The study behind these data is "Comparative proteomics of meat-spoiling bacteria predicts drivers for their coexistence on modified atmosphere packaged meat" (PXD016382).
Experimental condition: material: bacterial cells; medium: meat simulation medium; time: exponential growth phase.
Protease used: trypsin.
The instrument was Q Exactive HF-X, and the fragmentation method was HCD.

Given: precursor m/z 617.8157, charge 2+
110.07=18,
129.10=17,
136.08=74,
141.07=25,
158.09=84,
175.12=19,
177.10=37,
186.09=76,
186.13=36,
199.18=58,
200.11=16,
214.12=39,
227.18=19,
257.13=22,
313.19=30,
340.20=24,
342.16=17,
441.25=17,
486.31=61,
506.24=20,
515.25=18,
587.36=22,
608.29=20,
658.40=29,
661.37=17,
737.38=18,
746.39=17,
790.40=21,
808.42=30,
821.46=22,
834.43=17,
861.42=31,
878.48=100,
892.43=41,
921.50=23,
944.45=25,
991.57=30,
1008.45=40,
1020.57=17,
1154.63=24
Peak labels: 175.12: y1, 746.39: y7, 861.42: y8, 1008.45: y9, 227.18: b2, 158.09: y1-NH3, 944.45: y9-CH4SO, 199.18: a2
Peptide candidates:
1) LIM[+15.9949]DSDLQGAR - 0.90
Molecular formula: C50H87N15O19S; Precursor mass error: +11.7 ppm
Probably co-isolated: NAAQNAEYIGYATPNKK (3+, m/z 618.32): 186.09: b2, 257.13: b3, 486.31: y4, 587.36: y5, 658.40: y6, 821.46: y7, 878.48: y8, 991.57: y9, 1154.63: y10